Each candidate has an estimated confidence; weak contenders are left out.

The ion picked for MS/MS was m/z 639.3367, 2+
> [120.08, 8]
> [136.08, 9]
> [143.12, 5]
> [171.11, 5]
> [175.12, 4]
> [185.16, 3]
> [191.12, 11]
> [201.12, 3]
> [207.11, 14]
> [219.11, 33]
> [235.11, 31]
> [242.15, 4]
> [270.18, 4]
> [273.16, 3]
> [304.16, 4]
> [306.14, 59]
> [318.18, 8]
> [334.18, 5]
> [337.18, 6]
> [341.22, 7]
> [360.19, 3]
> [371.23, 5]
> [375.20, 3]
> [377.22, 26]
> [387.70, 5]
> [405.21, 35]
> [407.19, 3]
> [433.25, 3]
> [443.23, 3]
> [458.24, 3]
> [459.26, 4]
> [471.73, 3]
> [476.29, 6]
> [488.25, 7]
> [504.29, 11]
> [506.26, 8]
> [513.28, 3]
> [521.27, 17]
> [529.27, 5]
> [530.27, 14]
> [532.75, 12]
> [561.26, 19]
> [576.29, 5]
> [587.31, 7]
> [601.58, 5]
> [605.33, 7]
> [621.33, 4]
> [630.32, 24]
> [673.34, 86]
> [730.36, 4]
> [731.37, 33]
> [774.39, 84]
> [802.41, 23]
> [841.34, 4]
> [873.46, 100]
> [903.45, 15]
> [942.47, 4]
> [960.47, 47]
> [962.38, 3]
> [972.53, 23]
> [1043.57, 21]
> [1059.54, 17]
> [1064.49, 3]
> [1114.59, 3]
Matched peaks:
ion	m/z
Imm-Y	136.08
AV-CO internal	143.12
AV internal	171.11
y(1)	175.12
VT internal	201.12
a(2)	207.11
b(2)	235.11
AAV internal	242.15
AVV internal	270.18
b(3)	306.14
y(6) 2+	337.18
AAVV internal	341.22
AVVT internal	371.23
a(4)	377.22
y(7) 2+	387.70
b(4)	405.21
y(10)-H2O 2+	513.28
y(5)	576.29
b(6)-H2O	587.31
b(6)	605.33
y(6)	673.34
y(7)	774.39
y(8)	873.46
y(9)	972.53
y(10)	1043.57
y(11)	1114.59
Likeliest peptide: YAAVVTPGLC[+57.0215]AR, 0.99
Mods: carbamidomethylation on C10 | Monoisotopic mass: 1276.6598 Da | Share of listed intensity explained: 59% | Neutral mass: 1276.659 Da
Likely interfering peptide: FAVGTAGLGAEER/2 at m/z 639.33, with b(2) 219.11, y(2) 304.16, b(3) 318.18, b(4) 375.20, y(5) 561.26, y(7) 731.37, y(8) 802.41, y(9) 903.45, y(10) 960.47, y(11) 1059.54

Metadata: The sample: run type: standard. Peptides were fragmented with HCD. Material: synthetic peptides.